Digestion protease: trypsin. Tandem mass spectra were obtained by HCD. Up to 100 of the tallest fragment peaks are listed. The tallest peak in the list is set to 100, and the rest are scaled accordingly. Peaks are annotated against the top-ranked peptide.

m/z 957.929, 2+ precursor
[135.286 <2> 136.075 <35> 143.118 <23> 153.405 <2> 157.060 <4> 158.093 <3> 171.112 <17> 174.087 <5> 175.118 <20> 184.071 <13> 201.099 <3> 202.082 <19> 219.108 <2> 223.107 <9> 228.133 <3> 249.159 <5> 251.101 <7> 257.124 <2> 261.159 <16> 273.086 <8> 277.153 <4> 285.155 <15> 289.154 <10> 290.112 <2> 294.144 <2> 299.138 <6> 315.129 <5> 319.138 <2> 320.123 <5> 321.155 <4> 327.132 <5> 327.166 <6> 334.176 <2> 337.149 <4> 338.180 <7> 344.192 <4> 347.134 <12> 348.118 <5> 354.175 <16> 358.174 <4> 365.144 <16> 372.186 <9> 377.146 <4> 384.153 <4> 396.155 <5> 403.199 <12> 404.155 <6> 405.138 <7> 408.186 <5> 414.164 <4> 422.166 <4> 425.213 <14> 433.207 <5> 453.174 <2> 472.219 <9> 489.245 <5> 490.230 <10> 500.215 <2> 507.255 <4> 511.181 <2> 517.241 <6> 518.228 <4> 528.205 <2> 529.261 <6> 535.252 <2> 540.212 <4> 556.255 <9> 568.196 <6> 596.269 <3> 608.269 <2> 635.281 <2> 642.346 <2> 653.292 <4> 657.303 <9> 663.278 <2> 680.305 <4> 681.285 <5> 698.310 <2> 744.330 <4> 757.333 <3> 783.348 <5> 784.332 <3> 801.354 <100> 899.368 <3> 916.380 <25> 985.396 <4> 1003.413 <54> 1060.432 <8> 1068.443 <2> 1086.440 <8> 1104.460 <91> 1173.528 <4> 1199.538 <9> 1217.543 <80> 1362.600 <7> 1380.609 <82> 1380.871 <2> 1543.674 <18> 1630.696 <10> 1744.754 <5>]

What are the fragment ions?
y1 (175.118), y2 (338.180), y3 (425.213), y4 (556.255), y5 (657.303), y6 (744.330), y7 (801.354), y8 (916.380), y9 (1003.413), y10 (1104.460), y11 (1217.543), y12 (1380.609), y13 (1543.674), y14 (1630.696), y15 (1744.754), b2 (171.112), b3 (285.155), b4 (372.186), b5 (535.252), b6 (698.310), y1-NH3 (158.093), y2-NH3 (321.155), y3-NH3 (408.186), y7-H2O (783.348), y7-NH3 (784.332), y9-H2O (985.396), y10-H2O (1086.440), y11-H2O (1199.538), y12-H2O (1362.600), b4-H2O (354.175), b5-H2O (517.241), b5-NH3 (518.228), b6-H2O (680.305), b6-NH3 (681.285), a2 (143.118), a4 (344.192), a5 (507.255), int. NS-CO (174.087), int. NS-H2O (184.071), int. NS (202.082), int. SY-CO (223.107), int. IN (228.133), int. YL-CO (249.159), int. SY (251.101), int. YL (277.153), int. YY-CO (299.138), int. YY (327.132), int. NSY-H2O (347.134), int. NSY (365.144), int. GSTM (377.146), int. SYY-H2O (396.155), int. SYY (414.164), int. NSYY (528.205), immonium Y (136.075)

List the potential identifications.
GINSYYLTSDGSTMSYR
Confidence: firm

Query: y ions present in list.
y1, y2, y3, y4, y5, y6, y7, y8, y9, y10, y11, y12, y13, y14 and y15.